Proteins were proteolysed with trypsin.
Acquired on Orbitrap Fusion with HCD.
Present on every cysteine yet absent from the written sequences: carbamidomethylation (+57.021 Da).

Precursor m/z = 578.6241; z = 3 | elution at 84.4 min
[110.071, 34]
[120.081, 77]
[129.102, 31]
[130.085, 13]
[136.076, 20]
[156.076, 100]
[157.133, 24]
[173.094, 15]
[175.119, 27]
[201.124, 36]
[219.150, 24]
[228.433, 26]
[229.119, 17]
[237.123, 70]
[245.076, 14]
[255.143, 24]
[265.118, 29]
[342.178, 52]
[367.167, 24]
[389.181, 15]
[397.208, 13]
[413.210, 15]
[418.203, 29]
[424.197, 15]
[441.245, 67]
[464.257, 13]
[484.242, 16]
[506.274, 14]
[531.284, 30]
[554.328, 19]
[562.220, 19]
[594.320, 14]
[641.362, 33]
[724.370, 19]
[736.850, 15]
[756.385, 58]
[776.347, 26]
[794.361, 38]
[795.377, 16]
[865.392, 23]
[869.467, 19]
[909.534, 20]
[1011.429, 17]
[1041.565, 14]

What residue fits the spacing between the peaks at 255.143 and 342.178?
They sit 87.035 apart, and that matches serine (S) (residue mass 87.032).

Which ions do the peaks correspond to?
  156.08 y1
  255.14 y2
  342.18 y3
  441.25 y4
  554.33 y5
  641.36 y6
  756.39 y7
  869.47 y8
  1041.57 y10
  265.12 b2
  794.36 b7
  865.39 b8
  562.22 b5-H2O
  776.35 b7-H2O
  237.12 a2
  173.09 internal TA
  201.12 internal SI
  229.12 internal ID
  245.08 internal DE
  110.07 imm H
  136.08 imm Y

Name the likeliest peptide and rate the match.
#1 TYADELTAIDSIVSVH (prob. 0.99)